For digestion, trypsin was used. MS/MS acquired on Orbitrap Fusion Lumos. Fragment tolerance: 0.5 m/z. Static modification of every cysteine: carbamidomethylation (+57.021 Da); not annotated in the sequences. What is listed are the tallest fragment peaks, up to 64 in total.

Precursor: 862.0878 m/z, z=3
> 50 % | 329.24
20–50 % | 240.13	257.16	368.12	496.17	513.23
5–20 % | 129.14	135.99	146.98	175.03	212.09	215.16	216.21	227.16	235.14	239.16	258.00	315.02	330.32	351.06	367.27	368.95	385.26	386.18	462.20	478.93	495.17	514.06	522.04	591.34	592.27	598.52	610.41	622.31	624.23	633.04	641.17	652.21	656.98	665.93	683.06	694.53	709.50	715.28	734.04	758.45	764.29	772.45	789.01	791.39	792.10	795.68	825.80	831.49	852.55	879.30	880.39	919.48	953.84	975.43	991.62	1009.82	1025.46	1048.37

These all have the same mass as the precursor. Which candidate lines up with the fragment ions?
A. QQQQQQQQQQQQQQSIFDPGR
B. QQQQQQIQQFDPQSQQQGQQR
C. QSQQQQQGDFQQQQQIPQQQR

Result: A, QQQQQQQQQQQQQQSIFDPGR. Matched b and y ions stand at 11 for A, 6 for B and 6 for C.

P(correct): 99%
Interpreted peaks:
175.03  y1
329.24  y3
591.34  y5
791.39  y7
919.48  y8
257.16  b2
385.26  b3
513.23  b4
1025.46  b8
215.16  y2-17
239.16  b2-18
240.13  b2-17
368.12  b3-17
641.17  b5 or b10(2+)
368.95  b3-17+i
514.06  b4+i